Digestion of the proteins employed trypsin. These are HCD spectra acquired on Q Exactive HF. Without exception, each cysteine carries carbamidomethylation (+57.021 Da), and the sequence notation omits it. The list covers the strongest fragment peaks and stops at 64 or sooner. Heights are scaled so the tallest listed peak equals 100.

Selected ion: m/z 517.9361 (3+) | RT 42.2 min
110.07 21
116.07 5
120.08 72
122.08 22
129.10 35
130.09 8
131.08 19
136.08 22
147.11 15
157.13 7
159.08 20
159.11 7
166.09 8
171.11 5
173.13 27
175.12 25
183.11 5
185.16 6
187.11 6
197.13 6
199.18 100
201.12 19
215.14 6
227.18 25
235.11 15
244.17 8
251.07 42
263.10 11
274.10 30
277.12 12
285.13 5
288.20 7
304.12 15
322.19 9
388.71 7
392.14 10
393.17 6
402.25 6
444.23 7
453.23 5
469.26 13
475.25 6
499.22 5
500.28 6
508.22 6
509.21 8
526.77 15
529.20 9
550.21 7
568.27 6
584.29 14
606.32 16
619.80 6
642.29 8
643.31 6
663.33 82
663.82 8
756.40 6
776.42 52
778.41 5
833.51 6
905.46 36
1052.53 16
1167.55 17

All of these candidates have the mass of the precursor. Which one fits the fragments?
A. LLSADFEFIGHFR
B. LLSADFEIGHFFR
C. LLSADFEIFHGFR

Pick B, LLSADFEIGHFFR.

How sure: near certain
Fragment annotation:
110.07 → immonium H
120.08 → immonium F
131.08 → internal SA-CO
159.08 → internal SA
171.11 → internal IG
173.13 → internal LS-CO
175.12 → y1
183.11 → internal LS-H2O
199.18 → a2
201.12 → internal LS
227.18 → b2
235.11 → internal DF-CO
263.10 → internal DF
274.10 → internal SAD
277.12 → internal FE
285.13 → internal HF
322.19 → y2
388.71 → y6^2+
392.14 → internal DFE
444.23 → y7-H2O^2+
453.23 → y7^2+
469.26 → y3
500.28 → b5
526.77 → y8^2+
584.29 → y9^2+
606.32 → y4
619.80 → y10^2+
663.33 → y5
776.42 → y6
905.46 → y7
1052.53 → y8
1167.55 → y9